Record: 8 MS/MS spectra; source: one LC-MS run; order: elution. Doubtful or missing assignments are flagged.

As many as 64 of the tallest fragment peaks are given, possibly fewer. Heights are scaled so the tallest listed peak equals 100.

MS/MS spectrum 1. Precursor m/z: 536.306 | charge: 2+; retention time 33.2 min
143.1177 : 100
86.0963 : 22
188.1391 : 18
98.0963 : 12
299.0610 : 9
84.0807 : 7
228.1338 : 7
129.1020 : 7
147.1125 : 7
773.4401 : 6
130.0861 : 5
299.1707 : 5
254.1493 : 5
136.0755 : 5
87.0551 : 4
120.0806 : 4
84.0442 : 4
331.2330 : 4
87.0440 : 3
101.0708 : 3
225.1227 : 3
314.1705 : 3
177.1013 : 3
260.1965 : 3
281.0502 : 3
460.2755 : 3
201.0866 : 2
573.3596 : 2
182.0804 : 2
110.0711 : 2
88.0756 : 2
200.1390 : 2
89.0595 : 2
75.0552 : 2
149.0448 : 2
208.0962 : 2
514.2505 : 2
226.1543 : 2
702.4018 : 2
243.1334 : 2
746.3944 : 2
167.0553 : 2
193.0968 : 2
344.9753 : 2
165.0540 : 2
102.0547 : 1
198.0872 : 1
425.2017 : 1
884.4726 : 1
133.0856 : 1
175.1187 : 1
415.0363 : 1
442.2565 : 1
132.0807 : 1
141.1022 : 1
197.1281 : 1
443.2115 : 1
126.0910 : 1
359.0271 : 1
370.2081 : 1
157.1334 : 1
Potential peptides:
- (+57.02)-LQAEIEALK: 75%
Peaks accounted for:
143.1177 : 100 a(1)
86.0963 : 22 imm L/I
188.1391 : 18 unassigned
98.0963 : 12 unassigned
299.0610 : 9 unassigned
84.0807 : 7 imm K-NH3
228.1338 : 7 unassigned
129.1020 : 7 y(1)-H2O
147.1125 : 7 y(1)
773.4401 : 6 y(7)
130.0861 : 5 y(1)-NH3
299.1707 : 5 b(2)
254.1493 : 5 unassigned
136.0755 : 5 unassigned
87.0551 : 4 unassigned
120.0806 : 4 unassigned
84.0442 : 4 imm E-H2O
331.2330 : 4 y(3)
87.0440 : 3 unassigned
101.0708 : 3 imm Q
225.1227 : 3 int EI-H2O
314.1705 : 3 int AEI
177.1013 : 3 unassigned
260.1965 : 3 y(2)
281.0502 : 3 unassigned
460.2755 : 3 y(4)
201.0866 : 2 int AE
573.3596 : 2 y(5)
182.0804 : 2 unassigned
110.0711 : 2 unassigned
88.0756 : 2 unassigned
200.1390 : 2 unassigned
89.0595 : 2 unassigned
75.0552 : 2 unassigned
149.0448 : 2 unassigned
208.0962 : 2 unassigned
514.2505 : 2 unassigned
226.1543 : 2 unassigned
702.4018 : 2 y(6)
243.1334 : 2 int EI
746.3944 : 2 unassigned
167.0553 : 2 unassigned
193.0968 : 2 unassigned
344.9753 : 2 unassigned
165.0540 : 2 unassigned
102.0547 : 1 imm E
198.0872 : 1 unassigned
425.2017 : 1 unassigned
884.4726 : 1 y(8)-NH3
133.0856 : 1 unassigned
175.1187 : 1 unassigned
415.0363 : 1 unassigned
442.2565 : 1 unassigned
132.0807 : 1 unassigned
141.1022 : 1 unassigned
197.1281 : 1 unassigned
443.2115 : 1 int AEIE
126.0910 : 1 unassigned
359.0271 : 1 unassigned
370.2081 : 1 b(3)
157.1334 : 1 unassigned

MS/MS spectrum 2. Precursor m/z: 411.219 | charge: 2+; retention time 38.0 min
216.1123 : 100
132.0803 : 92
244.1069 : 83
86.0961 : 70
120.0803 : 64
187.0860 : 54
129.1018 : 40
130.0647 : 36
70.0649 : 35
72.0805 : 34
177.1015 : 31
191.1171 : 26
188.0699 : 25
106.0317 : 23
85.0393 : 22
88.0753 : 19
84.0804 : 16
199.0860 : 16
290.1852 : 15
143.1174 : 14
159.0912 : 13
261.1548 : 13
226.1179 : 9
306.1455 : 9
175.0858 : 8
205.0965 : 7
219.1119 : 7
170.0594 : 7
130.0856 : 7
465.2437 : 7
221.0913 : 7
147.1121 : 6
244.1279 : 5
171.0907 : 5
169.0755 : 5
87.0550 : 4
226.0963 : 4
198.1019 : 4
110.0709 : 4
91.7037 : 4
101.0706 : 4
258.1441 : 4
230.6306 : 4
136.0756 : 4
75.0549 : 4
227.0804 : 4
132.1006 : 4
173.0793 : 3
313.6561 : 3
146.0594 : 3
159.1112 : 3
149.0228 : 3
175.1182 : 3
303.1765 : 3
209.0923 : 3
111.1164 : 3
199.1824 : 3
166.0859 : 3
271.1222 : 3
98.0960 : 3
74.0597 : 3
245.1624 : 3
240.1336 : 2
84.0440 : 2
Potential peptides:
- GWLGFNK: 90%
Mods: none | Backbone bonds with an ion: 4 of 6 | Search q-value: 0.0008
Peaks accounted for:
216.1123 : 100 a(2)
132.0803 : 92 unassigned
244.1069 : 83 b(2)
86.0961 : 70 imm L/I
120.0803 : 64 imm F
187.0860 : 54 unassigned
129.1018 : 40 y(1)-H2O
130.0647 : 36 unassigned
70.0649 : 35 unassigned
72.0805 : 34 unassigned
177.1015 : 31 unassigned
191.1171 : 26 unassigned
188.0699 : 25 unassigned
106.0317 : 23 unassigned
85.0393 : 22 unassigned
88.0753 : 19 unassigned
84.0804 : 16 imm K-NH3
199.0860 : 16 unassigned
290.1852 : 15 unassigned
143.1174 : 14 unassigned
159.0912 : 13 imm W
261.1548 : 13 y(2)
226.1179 : 9 unassigned
306.1455 : 9 unassigned
175.0858 : 8 unassigned
205.0965 : 7 unassigned
219.1119 : 7 unassigned
170.0594 : 7 unassigned
130.0856 : 7 y(1)-NH3
465.2437 : 7 y(4)
221.0913 : 7 unassigned
147.1121 : 6 y(1)
244.1279 : 5 y(2)-NH3
171.0907 : 5 unassigned
169.0755 : 5 unassigned
87.0550 : 4 imm N
226.0963 : 4 b(2)-H2O
198.1019 : 4 unassigned
110.0709 : 4 unassigned
91.7037 : 4 unassigned
101.0706 : 4 unassigned
258.1441 : 4 unassigned
230.6306 : 4 unassigned
136.0756 : 4 unassigned
75.0549 : 4 unassigned
227.0804 : 4 unassigned
132.1006 : 4 unassigned
173.0793 : 3 unassigned
313.6561 : 3 unassigned
146.0594 : 3 unassigned
159.1112 : 3 unassigned
149.0228 : 3 unassigned
175.1182 : 3 unassigned
303.1765 : 3 unassigned
209.0923 : 3 unassigned
111.1164 : 3 unassigned
199.1824 : 3 unassigned
166.0859 : 3 unassigned
271.1222 : 3 unassigned
98.0960 : 3 unassigned
74.0597 : 3 unassigned
245.1624 : 3 unassigned
240.1336 : 2 unassigned
84.0440 : 2 unassigned

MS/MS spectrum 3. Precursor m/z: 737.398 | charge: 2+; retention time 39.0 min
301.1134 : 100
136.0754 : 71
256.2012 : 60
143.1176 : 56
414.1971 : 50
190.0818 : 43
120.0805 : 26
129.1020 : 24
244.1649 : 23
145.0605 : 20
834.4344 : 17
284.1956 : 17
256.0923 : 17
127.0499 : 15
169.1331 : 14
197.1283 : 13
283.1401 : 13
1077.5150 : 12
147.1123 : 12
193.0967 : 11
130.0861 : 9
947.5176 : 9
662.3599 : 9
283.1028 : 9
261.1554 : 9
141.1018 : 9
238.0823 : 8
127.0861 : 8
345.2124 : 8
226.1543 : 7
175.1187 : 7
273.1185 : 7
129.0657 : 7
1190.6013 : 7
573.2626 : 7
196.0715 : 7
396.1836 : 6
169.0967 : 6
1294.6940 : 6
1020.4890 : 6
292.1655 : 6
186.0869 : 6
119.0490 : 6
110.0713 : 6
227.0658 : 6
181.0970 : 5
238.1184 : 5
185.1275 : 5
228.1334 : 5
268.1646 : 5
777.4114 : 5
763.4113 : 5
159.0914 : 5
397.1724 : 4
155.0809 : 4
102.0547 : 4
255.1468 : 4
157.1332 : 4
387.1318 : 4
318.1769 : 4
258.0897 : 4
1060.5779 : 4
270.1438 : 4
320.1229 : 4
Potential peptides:
- (+57.02)-DQLLLGPTYATPK: 65%
- D(+57.02)QLLLGPTYATPK: 5%
Peaks accounted for, taking the likeliest candidate:
301.1134 : 100 b(2)
136.0754 : 71 imm Y
256.2012 : 60 unassigned
143.1176 : 56 unassigned
414.1971 : 50 b(3)
190.0818 : 43 unassigned
120.0805 : 26 unassigned
129.1020 : 24 y(1)-H2O
244.1649 : 23 y(2)
145.0605 : 20 a(1)
834.4344 : 17 y(8)
284.1956 : 17 int LLG
256.0923 : 17 unassigned
127.0499 : 15 unassigned
169.1331 : 14 unassigned
197.1283 : 13 unassigned
283.1401 : 13 unassigned
1077.5150 : 12 unassigned
147.1123 : 12 y(1)
193.0967 : 11 unassigned
130.0861 : 9 y(1)-NH3
947.5176 : 9 y(9)
662.3599 : 9 unassigned
283.1028 : 9 b(2)-H2O
261.1554 : 9 unassigned
141.1018 : 9 unassigned
238.0823 : 8 unassigned
127.0861 : 8 int GP-CO
345.2124 : 8 y(3)
226.1543 : 7 y(2)-H2O
175.1187 : 7 unassigned
273.1185 : 7 a(2)
129.0657 : 7 unassigned
1190.6013 : 7 unassigned
573.2626 : 7 unassigned
196.0715 : 7 unassigned
396.1836 : 6 b(3)-H2O
169.0967 : 6 unassigned
1294.6940 : 6 unassigned
1020.4890 : 6 unassigned
292.1655 : 6 unassigned
186.0869 : 6 unassigned
119.0490 : 6 unassigned
110.0713 : 6 unassigned
227.0658 : 6 unassigned
181.0970 : 5 unassigned
238.1184 : 5 unassigned
185.1275 : 5 unassigned
228.1334 : 5 unassigned
268.1646 : 5 int LGP
777.4114 : 5 y(7)
763.4113 : 5 unassigned
159.0914 : 5 unassigned
397.1724 : 4 b(3)-NH3
155.0809 : 4 int GP
102.0547 : 4 unassigned
255.1468 : 4 unassigned
157.1332 : 4 unassigned
387.1318 : 4 unassigned
318.1769 : 4 unassigned
258.0897 : 4 unassigned
1060.5779 : 4 unassigned
270.1438 : 4 int ATP
320.1229 : 4 unassigned

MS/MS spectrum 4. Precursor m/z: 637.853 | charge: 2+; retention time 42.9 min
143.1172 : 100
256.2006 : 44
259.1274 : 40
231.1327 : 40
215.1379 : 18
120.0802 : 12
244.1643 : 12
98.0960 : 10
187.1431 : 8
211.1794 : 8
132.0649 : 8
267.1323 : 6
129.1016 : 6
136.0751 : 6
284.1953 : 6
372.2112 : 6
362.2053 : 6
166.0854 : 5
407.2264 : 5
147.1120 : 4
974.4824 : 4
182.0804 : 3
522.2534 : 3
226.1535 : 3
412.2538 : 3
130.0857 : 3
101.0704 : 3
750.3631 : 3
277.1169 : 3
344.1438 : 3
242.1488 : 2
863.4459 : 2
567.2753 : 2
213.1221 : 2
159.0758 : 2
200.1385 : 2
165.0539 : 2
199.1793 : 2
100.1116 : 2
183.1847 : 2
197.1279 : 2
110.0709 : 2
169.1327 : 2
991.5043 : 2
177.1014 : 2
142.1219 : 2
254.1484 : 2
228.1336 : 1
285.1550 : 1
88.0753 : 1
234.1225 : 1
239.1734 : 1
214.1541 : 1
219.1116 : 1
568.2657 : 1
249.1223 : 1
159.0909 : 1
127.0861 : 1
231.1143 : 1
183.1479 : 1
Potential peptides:
- (+57.02)-IIQLLDDYPK: 75%
Peaks accounted for:
143.1172 : 100 a(1)
256.2006 : 44 a(2)
259.1274 : 40 unassigned
231.1327 : 40 unassigned
215.1379 : 18 unassigned
120.0802 : 12 unassigned
244.1643 : 12 y(2)
98.0960 : 10 unassigned
187.1431 : 8 unassigned
211.1794 : 8 unassigned
132.0649 : 8 unassigned
267.1323 : 6 unassigned
129.1016 : 6 y(1)-H2O
136.0751 : 6 imm Y
284.1953 : 6 b(2)
372.2112 : 6 unassigned
362.2053 : 6 unassigned
166.0854 : 5 unassigned
407.2264 : 5 y(3)
147.1120 : 4 y(1)
974.4824 : 4 y(8)-NH3
182.0804 : 3 unassigned
522.2534 : 3 y(4)
226.1535 : 3 y(2)-H2O
412.2538 : 3 b(3)
130.0857 : 3 y(1)-NH3
101.0704 : 3 imm Q
750.3631 : 3 y(6)
277.1169 : 3 unassigned
344.1438 : 3 int LDD
242.1488 : 2 int IQ
863.4459 : 2 y(7)
567.2753 : 2 unassigned
213.1221 : 2 unassigned
159.0758 : 2 unassigned
200.1385 : 2 unassigned
165.0539 : 2 unassigned
199.1793 : 2 unassigned
100.1116 : 2 unassigned
183.1847 : 2 unassigned
197.1279 : 2 unassigned
110.0709 : 2 unassigned
169.1327 : 2 unassigned
991.5043 : 2 y(8)
177.1014 : 2 unassigned
142.1219 : 2 unassigned
254.1484 : 2 unassigned
228.1336 : 1 unassigned
285.1550 : 1 unassigned
88.0753 : 1 unassigned
234.1225 : 1 unassigned
239.1734 : 1 unassigned
214.1541 : 1 int IQ-CO
219.1116 : 1 unassigned
568.2657 : 1 unassigned
249.1223 : 1 unassigned
159.0909 : 1 unassigned
127.0861 : 1 unassigned
231.1143 : 1 unassigned
183.1479 : 1 unassigned

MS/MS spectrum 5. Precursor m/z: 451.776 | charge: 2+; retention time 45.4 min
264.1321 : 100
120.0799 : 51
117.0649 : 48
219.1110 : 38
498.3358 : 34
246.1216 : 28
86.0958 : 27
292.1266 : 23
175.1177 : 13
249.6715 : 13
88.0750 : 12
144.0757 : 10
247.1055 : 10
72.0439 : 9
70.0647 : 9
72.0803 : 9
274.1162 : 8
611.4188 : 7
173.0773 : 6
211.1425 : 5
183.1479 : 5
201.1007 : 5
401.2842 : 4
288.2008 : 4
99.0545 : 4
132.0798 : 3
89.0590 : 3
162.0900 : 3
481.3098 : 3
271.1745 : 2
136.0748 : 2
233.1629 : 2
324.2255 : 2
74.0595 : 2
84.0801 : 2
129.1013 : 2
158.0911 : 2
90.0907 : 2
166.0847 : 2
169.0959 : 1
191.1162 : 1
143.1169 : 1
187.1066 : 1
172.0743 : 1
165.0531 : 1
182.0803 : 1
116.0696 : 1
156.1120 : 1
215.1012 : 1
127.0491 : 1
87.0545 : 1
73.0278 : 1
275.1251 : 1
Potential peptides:
- (+57.02)-SFLPLLR: 75%
Peaks accounted for:
264.1321 : 100 a(2)
120.0799 : 51 imm F
117.0649 : 48 a(1)
219.1110 : 38 unassigned
498.3358 : 34 y(4)
246.1216 : 28 unassigned
86.0958 : 27 imm L/I
292.1266 : 23 b(2)
175.1177 : 13 y(1)
249.6715 : 13 y(4)++
88.0750 : 12 unassigned
144.0757 : 10 unassigned
247.1055 : 10 unassigned
72.0439 : 9 unassigned
70.0647 : 9 imm P
72.0803 : 9 unassigned
274.1162 : 8 b(2)-H2O
611.4188 : 7 y(5)
173.0773 : 6 unassigned
211.1425 : 5 int LP
183.1479 : 5 int LP-CO
201.1007 : 5 unassigned
401.2842 : 4 y(3)
288.2008 : 4 y(2)
99.0545 : 4 unassigned
132.0798 : 3 unassigned
89.0590 : 3 unassigned
162.0900 : 3 unassigned
481.3098 : 3 y(4)-NH3
271.1745 : 2 y(2)-NH3
136.0748 : 2 unassigned
233.1629 : 2 unassigned
324.2255 : 2 int LPL
74.0595 : 2 unassigned
84.0801 : 2 unassigned
129.1013 : 2 unassigned
158.0911 : 2 y(1)-NH3
90.0907 : 2 unassigned
166.0847 : 2 unassigned
169.0959 : 1 unassigned
191.1162 : 1 unassigned
143.1169 : 1 unassigned
187.1066 : 1 unassigned
172.0743 : 1 unassigned
165.0531 : 1 unassigned
182.0803 : 1 unassigned
116.0696 : 1 unassigned
156.1120 : 1 unassigned
215.1012 : 1 unassigned
127.0491 : 1 unassigned
87.0545 : 1 unassigned
73.0278 : 1 unassigned
275.1251 : 1 unassigned

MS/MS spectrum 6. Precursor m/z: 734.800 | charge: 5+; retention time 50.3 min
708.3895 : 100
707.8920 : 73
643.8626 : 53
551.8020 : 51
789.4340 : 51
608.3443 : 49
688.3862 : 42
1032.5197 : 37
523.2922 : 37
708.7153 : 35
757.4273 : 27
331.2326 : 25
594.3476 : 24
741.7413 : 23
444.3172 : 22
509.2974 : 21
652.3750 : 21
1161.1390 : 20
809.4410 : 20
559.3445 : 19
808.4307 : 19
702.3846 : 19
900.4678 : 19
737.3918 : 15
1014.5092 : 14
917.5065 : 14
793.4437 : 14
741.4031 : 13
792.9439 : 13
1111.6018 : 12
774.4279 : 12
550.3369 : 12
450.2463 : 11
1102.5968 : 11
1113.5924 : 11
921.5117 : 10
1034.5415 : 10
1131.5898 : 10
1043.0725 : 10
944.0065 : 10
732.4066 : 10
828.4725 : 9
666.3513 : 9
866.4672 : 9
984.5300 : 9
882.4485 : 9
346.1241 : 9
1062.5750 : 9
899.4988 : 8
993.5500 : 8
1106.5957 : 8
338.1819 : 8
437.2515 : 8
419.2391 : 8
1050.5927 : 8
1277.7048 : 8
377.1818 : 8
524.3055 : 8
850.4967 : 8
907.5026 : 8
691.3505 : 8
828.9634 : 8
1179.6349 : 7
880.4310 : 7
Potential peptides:
- HVTVIGGGLMGAGIAQVAAATGH(+57.02)TVVLVDQTEDILAK: 20%
- HVTVIGGGLM(+57.02)GAGIAQVAAATGHTVVLVDQTEDILAK: 15%
Peaks accounted for, taking the likeliest candidate:
708.3895 : 100 unassigned
707.8920 : 73 unassigned
643.8626 : 53 unassigned
551.8020 : 51 unassigned
789.4340 : 51 y(7)
608.3443 : 49 unassigned
688.3862 : 42 y(6)
1032.5197 : 37 y(9)
523.2922 : 37 unassigned
708.7153 : 35 unassigned
757.4273 : 27 unassigned
331.2326 : 25 y(3)
594.3476 : 24 unassigned
741.7413 : 23 unassigned
444.3172 : 22 y(4)
509.2974 : 21 unassigned
652.3750 : 21 unassigned
1161.1390 : 20 unassigned
809.4410 : 20 b(26)+++
559.3445 : 19 y(5)
808.4307 : 19 b(18)-NH3++
702.3846 : 19 unassigned
900.4678 : 19 y(8)-NH3
737.3918 : 15 unassigned
1014.5092 : 14 y(9)-H2O
917.5065 : 14 unassigned
793.4437 : 14 unassigned
741.4031 : 13 unassigned
792.9439 : 13 unassigned
1111.6018 : 12 y(34)+++
774.4279 : 12 unassigned
550.3369 : 12 b(5)
450.2463 : 11 y(8)-H2O++
1102.5968 : 11 unassigned
1113.5924 : 11 unassigned
921.5117 : 10 unassigned
1034.5415 : 10 unassigned
1131.5898 : 10 y(10)
1043.0725 : 10 unassigned
944.0065 : 10 unassigned
732.4066 : 10 unassigned
828.4725 : 9 unassigned
666.3513 : 9 unassigned
866.4672 : 9 unassigned
984.5300 : 9 unassigned
882.4485 : 9 unassigned
346.1241 : 9 int TED
1062.5750 : 9 unassigned
899.4988 : 8 unassigned
993.5500 : 8 unassigned
1106.5957 : 8 unassigned
338.1819 : 8 b(3)
437.2515 : 8 b(4)
419.2391 : 8 b(4)-H2O
1050.5927 : 8 unassigned
1277.7048 : 8 unassigned
377.1818 : 8 unassigned
524.3055 : 8 unassigned
850.4967 : 8 unassigned
907.5026 : 8 unassigned
691.3505 : 8 unassigned
828.9634 : 8 unassigned
1179.6349 : 7 unassigned
880.4310 : 7 unassigned

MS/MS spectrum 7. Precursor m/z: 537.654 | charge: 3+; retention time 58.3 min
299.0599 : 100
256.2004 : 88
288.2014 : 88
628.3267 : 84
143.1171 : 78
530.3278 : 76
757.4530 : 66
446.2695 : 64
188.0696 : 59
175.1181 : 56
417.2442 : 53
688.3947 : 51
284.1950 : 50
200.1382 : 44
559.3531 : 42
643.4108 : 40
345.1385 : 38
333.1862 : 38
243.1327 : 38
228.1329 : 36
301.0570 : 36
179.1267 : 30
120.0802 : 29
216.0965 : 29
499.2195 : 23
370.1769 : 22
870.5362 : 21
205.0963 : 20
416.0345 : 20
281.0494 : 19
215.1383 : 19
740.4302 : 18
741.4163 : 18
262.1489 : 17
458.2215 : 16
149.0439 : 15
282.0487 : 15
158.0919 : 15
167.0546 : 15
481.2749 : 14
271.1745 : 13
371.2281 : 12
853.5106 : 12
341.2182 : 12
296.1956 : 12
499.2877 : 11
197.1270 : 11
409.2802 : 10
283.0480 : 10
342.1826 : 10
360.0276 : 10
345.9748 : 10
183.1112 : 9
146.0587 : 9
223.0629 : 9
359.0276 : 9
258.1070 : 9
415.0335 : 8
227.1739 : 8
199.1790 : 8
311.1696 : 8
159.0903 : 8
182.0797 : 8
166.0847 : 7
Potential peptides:
- (+57.02)-IISQEILNLIELR: 70%
Peaks accounted for:
299.0599 : 100 unassigned
256.2004 : 88 a(2)
288.2014 : 88 y(2)
628.3267 : 84 b(5)
143.1171 : 78 a(1)
530.3278 : 76 y(4)
757.4530 : 66 y(6)
446.2695 : 64 unassigned
188.0696 : 59 unassigned
175.1181 : 56 y(1)
417.2442 : 53 y(3)
688.3947 : 51 unassigned
284.1950 : 50 b(2)
200.1382 : 44 int LN-CO
559.3531 : 42 unassigned
643.4108 : 40 y(5)
345.1385 : 38 int SQE
333.1862 : 38 unassigned
243.1327 : 38 int EI
228.1329 : 36 int LN
301.0570 : 36 unassigned
179.1267 : 30 unassigned
120.0802 : 29 unassigned
216.0965 : 29 int SQ
499.2195 : 23 unassigned
370.1769 : 22 unassigned
870.5362 : 21 y(7)
205.0963 : 20 unassigned
416.0345 : 20 unassigned
281.0494 : 19 unassigned
215.1383 : 19 int EI-CO
740.4302 : 18 y(6)-NH3
741.4163 : 18 b(6)
262.1489 : 17 unassigned
458.2215 : 16 int ISQE
149.0439 : 15 unassigned
282.0487 : 15 unassigned
158.0919 : 15 y(1)-NH3
167.0546 : 15 unassigned
481.2749 : 14 b(4)-H2O
271.1745 : 13 y(2)-NH3
371.2281 : 12 b(3)
853.5106 : 12 y(7)-NH3
341.2182 : 12 int ILN
296.1956 : 12 unassigned
499.2877 : 11 b(4)
197.1270 : 11 unassigned
409.2802 : 10 unassigned
283.0480 : 10 unassigned
342.1826 : 10 unassigned
360.0276 : 10 unassigned
345.9748 : 10 unassigned
183.1112 : 9 unassigned
146.0587 : 9 unassigned
223.0629 : 9 unassigned
359.0276 : 9 unassigned
258.1070 : 9 int QE
415.0335 : 8 unassigned
227.1739 : 8 int IL
199.1790 : 8 int IL-CO
311.1696 : 8 unassigned
159.0903 : 8 unassigned
182.0797 : 8 unassigned
166.0847 : 7 unassigned

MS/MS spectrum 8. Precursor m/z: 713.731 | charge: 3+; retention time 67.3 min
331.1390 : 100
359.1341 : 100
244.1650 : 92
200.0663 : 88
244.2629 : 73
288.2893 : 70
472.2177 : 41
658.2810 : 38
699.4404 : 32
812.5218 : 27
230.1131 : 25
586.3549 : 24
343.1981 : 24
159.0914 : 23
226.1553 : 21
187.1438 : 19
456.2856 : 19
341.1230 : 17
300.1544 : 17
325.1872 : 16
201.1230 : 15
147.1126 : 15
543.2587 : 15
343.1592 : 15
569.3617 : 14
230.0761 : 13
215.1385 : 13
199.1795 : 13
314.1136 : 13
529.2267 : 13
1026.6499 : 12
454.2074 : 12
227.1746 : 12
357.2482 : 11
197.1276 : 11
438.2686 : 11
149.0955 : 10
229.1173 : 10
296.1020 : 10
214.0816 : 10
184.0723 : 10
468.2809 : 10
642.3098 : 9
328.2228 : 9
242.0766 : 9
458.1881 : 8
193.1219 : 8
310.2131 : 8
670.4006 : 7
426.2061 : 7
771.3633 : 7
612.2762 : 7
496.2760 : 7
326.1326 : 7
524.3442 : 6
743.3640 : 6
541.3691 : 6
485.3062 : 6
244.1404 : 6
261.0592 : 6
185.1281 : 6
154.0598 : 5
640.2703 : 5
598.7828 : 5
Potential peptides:
- (+57.02)-DWLADINDITILLTQIPK: 75%
Peaks accounted for:
331.1390 : 100 a(2)
359.1341 : 100 b(2)
244.1650 : 92 y(2)
200.0663 : 88 unassigned
244.2629 : 73 unassigned
288.2893 : 70 unassigned
472.2177 : 41 b(3)
658.2810 : 38 b(5)
699.4404 : 32 y(6)
812.5218 : 27 y(7)
230.1131 : 25 int TQ
586.3549 : 24 y(5)
343.1981 : 24 int LTQ
159.0914 : 23 imm W
226.1553 : 21 y(2)-H2O
187.1438 : 19 int IT-CO
456.2856 : 19 unassigned
341.1230 : 17 b(2)-H2O
300.1544 : 17 int LAD
325.1872 : 16 int LTQ-H2O
201.1230 : 15 int DI-CO
147.1126 : 15 y(1)
543.2587 : 15 b(4)
343.1592 : 15 int DIN
569.3617 : 14 unassigned
230.0761 : 13 int ND
215.1385 : 13 int IT
199.1795 : 13 int IL-CO
314.1136 : 13 unassigned
529.2267 : 13 unassigned
1026.6499 : 12 y(9)
454.2074 : 12 b(3)-H2O
227.1746 : 12 int IL
357.2482 : 11 y(3)
197.1276 : 11 int IT-H2O
438.2686 : 11 unassigned
149.0955 : 10 unassigned
229.1173 : 10 int DI
296.1020 : 10 unassigned
214.0816 : 10 unassigned
184.0723 : 10 unassigned
468.2809 : 10 y(4)-NH3
642.3098 : 9 unassigned
328.2228 : 9 int ITI
242.0766 : 9 unassigned
458.1881 : 8 int DIND
193.1219 : 8 unassigned
310.2131 : 8 int ITI-H2O
670.4006 : 7 unassigned
426.2061 : 7 unassigned
771.3633 : 7 b(6)
612.2762 : 7 unassigned
496.2760 : 7 unassigned
326.1326 : 7 unassigned
524.3442 : 6 unassigned
743.3640 : 6 unassigned
541.3691 : 6 unassigned
485.3062 : 6 y(4)
244.1404 : 6 unassigned
261.0592 : 6 unassigned
185.1281 : 6 int LA
154.0598 : 5 unassigned
640.2703 : 5 b(5)-H2O
598.7828 : 5 unassigned

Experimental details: Runs compare knockout and wild-type samples across two acquisition batches. The later batch pairs liver and lung samples from individual knockout and wild-type animals; the earlier batch splits samples into H and L groups. Enzyme used for proteolysis: trypsin. Fragmented by HCD.